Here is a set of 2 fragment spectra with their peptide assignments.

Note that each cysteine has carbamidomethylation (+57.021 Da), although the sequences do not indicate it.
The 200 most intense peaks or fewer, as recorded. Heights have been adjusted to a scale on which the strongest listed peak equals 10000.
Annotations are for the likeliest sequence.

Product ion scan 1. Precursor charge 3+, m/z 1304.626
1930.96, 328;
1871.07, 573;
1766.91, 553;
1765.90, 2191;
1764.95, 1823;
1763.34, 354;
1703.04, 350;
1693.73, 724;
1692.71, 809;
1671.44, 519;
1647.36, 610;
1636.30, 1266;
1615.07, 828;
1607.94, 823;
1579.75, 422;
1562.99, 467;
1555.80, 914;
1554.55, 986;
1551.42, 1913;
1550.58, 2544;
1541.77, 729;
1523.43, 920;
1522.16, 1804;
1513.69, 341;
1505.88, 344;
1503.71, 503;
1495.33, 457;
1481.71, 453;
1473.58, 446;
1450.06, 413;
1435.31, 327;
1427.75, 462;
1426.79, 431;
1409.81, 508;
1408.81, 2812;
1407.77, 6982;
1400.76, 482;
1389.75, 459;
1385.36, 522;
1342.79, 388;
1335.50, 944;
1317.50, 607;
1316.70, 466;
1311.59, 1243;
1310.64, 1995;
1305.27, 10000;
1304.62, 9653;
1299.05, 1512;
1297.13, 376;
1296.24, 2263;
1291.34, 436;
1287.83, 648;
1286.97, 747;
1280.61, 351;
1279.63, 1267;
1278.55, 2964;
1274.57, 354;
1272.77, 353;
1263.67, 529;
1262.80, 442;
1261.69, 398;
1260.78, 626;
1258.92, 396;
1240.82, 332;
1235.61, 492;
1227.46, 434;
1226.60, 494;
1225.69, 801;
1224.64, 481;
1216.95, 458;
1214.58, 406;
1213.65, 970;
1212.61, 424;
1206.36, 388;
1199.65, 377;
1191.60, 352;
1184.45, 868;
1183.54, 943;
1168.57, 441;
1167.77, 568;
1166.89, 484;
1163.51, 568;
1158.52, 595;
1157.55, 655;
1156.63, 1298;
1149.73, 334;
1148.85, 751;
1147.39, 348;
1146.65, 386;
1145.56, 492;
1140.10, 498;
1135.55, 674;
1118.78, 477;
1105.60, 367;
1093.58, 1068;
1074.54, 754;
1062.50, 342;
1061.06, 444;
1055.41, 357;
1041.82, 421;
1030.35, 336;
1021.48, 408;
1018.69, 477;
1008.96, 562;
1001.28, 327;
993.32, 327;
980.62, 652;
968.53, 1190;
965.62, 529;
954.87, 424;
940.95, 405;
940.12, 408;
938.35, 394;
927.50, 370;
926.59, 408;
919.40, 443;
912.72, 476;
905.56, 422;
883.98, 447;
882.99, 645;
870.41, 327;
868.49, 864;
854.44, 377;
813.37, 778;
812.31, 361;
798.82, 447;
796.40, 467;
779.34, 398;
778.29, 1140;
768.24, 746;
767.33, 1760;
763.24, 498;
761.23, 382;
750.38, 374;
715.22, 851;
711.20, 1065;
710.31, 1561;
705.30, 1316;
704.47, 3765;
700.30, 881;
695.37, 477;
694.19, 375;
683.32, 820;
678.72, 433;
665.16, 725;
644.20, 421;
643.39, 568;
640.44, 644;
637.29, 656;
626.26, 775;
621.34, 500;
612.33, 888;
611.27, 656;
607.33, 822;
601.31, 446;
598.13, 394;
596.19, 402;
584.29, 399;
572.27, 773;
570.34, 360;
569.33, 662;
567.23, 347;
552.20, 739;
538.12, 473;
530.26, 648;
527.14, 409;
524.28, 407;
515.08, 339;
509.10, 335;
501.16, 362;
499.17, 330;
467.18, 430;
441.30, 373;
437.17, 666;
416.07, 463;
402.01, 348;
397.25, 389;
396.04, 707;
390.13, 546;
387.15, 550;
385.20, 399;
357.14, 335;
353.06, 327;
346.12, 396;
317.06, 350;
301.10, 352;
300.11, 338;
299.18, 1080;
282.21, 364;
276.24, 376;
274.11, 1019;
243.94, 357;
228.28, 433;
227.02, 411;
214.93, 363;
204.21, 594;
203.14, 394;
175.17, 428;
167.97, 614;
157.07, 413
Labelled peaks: 1407.77 (y13), 704.47 (y13 2+), 1408.81 (y13 M+1), 1550.58 (y30 2+), 1765.90 (y16 M+1), 1310.64 (y12), 1764.95 (y16), 1522.16 (y29 2+), 1299.05 (prec-H2O 3+), 1156.63 (y10), 1311.59 (y12 M+1), 274.11 (b3), 1213.65 (y11), 700.30 (b8), 715.22 (y6), 607.33 (y11 2+), 683.32 (b8-NH3), 813.37 (b9), 626.26 (b7-NH3), 572.27 (b6), 1074.54 (b23 2+), 1157.55 (y10 M+1), 530.26 (y9 2+), 882.99 (y16 2+), 643.39 (b7), 387.15 (b4), 1118.78 (y21 2+), 1316.70 (y25 2+), 1389.75 (y13-H2O), 175.17 (a2), 1579.75 (b17), 1214.58 (y11 M+1), 203.14 (b2), 501.16 (b5), 870.41 (b10)
Sequences that fit:
1) AMAINAAGIGPPSEPSDPEVAGDPIFPPGPPSCPEVKDK | fairly confident, 90%
Theoretical neutral mass: 3910.8757 Da
Share of listed intensity explained: 28%

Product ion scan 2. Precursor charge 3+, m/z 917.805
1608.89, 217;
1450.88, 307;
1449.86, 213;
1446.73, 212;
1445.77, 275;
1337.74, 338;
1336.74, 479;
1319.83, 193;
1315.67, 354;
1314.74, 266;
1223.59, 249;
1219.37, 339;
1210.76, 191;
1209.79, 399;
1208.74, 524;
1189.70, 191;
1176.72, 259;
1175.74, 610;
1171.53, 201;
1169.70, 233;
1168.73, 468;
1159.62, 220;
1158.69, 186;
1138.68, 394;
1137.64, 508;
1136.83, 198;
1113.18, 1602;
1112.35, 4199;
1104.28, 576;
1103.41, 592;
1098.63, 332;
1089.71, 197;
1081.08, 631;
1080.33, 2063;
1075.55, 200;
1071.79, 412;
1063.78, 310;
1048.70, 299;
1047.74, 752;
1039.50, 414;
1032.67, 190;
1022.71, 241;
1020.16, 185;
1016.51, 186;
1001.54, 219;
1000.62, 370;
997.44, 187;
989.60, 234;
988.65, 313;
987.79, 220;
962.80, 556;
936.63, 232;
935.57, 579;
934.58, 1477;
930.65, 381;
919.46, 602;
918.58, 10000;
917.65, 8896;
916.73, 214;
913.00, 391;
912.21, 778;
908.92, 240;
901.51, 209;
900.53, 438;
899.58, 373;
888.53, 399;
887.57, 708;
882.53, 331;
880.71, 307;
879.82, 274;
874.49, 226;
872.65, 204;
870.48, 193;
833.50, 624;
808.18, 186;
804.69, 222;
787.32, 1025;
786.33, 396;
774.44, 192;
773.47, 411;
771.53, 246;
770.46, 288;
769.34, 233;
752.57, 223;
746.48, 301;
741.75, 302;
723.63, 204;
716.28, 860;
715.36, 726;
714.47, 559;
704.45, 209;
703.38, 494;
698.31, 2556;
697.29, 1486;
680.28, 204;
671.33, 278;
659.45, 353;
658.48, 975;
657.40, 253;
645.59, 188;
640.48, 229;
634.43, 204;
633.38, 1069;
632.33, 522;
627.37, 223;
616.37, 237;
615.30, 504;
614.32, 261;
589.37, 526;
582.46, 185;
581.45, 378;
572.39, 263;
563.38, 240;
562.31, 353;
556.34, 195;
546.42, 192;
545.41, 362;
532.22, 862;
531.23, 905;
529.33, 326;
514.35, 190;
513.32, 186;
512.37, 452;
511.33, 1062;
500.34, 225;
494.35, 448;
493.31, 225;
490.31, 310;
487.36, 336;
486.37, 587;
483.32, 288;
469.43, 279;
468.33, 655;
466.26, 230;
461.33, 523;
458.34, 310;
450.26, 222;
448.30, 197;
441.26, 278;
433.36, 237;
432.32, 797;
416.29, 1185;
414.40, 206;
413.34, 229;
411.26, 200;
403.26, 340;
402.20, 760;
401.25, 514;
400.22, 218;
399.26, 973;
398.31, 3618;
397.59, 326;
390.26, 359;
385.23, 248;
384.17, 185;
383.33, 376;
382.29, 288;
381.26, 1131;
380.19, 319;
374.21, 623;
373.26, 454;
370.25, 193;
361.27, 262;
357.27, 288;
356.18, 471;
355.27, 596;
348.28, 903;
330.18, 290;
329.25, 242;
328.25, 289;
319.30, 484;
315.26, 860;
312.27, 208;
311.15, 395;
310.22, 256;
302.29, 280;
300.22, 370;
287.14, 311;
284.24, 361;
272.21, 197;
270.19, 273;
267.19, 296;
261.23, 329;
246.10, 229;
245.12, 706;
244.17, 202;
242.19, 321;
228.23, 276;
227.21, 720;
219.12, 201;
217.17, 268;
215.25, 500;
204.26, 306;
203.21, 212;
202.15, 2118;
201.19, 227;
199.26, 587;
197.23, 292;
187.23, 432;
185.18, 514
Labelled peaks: 1112.35 (y20 2+), 398.31 (b4-H2O), 202.15 (b2), 416.29 (b4), 511.33 (b5-H2O), 348.28 (y3), 315.26 (b3), 887.57 (y8), 962.80 (y17 2+), 589.37 (y5), 1208.74 (y11), 461.33 (y4), 185.18 (b2-NH3), 1336.74 (y12), 1168.73 (y21 2+), 773.47 (y7), 888.53 (y8 M+1), 1209.79 (y11 M+1), 1000.62 (y9), 1219.37 (y22 2+), 1337.74 (y12 M+1), 261.23 (y2), 529.33 (b5), 1001.54 (y9 M+1), 1449.86 (y13), 774.44 (y7 M+1)
Sequences that fit:
1) SNITIPSDTPEM[Oxidation]LQAHINALQISNK | confident, 99%
Theoretical neutral mass: 2750.3909 Da
Share of listed intensity explained: 20%

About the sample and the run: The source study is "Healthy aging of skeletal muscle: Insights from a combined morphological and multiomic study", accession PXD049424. The material is from Homo sapiens. Sample details: material: skeletal muscle biopsy; clinical group: healthy (no neuromuscular disorder); extract: whole tissue protein lysate, tryptic digest. The enzyme used for digestion was trypsin. Recorded with HCD fragmentation (instrument: Orbitrap Fusion Lumos). The fragment scans are low resolution (about ±0.5 m/z).